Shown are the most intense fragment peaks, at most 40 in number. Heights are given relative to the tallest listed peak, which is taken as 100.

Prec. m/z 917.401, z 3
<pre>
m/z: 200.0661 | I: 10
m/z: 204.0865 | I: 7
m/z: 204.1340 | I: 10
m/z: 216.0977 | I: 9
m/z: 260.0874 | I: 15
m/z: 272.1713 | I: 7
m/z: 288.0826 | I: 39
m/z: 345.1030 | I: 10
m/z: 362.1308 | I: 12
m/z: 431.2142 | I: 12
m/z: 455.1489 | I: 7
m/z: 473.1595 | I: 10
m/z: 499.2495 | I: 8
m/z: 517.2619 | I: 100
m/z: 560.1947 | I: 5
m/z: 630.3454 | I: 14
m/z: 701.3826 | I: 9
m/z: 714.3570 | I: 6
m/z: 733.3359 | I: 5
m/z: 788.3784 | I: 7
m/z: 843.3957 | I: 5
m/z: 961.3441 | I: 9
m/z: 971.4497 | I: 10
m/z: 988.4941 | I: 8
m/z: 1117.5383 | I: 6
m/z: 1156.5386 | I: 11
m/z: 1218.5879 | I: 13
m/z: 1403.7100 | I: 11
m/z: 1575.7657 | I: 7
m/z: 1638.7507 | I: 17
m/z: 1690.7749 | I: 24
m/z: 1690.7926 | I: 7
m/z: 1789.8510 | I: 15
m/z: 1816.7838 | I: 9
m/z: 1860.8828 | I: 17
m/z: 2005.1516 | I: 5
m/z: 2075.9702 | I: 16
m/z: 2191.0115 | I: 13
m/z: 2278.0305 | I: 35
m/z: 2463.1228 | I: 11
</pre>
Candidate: [+57.0215]-DDGQSDSQAVDGDGKTEASEALPSEGK
ID confidence: favoured
Ions assigned:
<pre>
m/z: 200.0661 | I: 10 "?"
m/z: 204.0865 | I: 7 "?"
m/z: 204.1340 | I: 10 "y(2)"
m/z: 216.0977 | I: 9 "QS internal"
m/z: 260.0874 | I: 15 "a(2)"
m/z: 272.1713 | I: 7 "?"
m/z: 288.0826 | I: 39 "b(2)"
m/z: 345.1030 | I: 10 "b(3)"
m/z: 362.1308 | I: 12 "?"
m/z: 431.2142 | I: 12 "?"
m/z: 455.1489 | I: 7 "b(4)-18"
m/z: 473.1595 | I: 10 "b(4)"
m/z: 499.2495 | I: 8 "y(5)-18"
m/z: 517.2619 | I: 100 "y(5)"
m/z: 560.1947 | I: 5 "b(5)"
m/z: 630.3454 | I: 14 "y(6)"
m/z: 701.3826 | I: 9 "y(7)"
m/z: 714.3570 | I: 6 "?"
m/z: 733.3359 | I: 5 "?"
m/z: 788.3784 | I: 7 "y(16)(2+)"
m/z: 843.3957 | I: 5 "?"
m/z: 961.3441 | I: 9 "b(9)"
m/z: 971.4497 | I: 10 "?"
m/z: 988.4941 | I: 8 "y(10)"
m/z: 1117.5383 | I: 6 "y(11)"
m/z: 1156.5386 | I: 11 "?"
m/z: 1218.5879 | I: 13 "y(12)"
m/z: 1403.7100 | I: 11 "y(14)"
m/z: 1575.7657 | I: 7 "?"
m/z: 1638.7507 | I: 17 "?"
m/z: 1690.7749 | I: 24 "y(17)"
m/z: 1690.7926 | I: 7 "?"
m/z: 1789.8510 | I: 15 "y(18)"
m/z: 1816.7838 | I: 9 "?"
m/z: 1860.8828 | I: 17 "y(19)"
m/z: 2005.1516 | I: 5 "?"
m/z: 2075.9702 | I: 16 "y(21)"
m/z: 2191.0115 | I: 13 "y(22)"
m/z: 2278.0305 | I: 35 "y(23)"
m/z: 2463.1228 | I: 11 "y(25)"
</pre>

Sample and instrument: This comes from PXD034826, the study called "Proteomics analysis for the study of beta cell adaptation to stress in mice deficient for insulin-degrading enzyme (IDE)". The biological material was derived from Mus musculus. Conditions of this sample: strain: NOD; material: pancreatic islets. Protease: trypsin. Spectra from timsTOF. Fragment peaks have been charge-reduced to 1+ wherever their charge could be determined.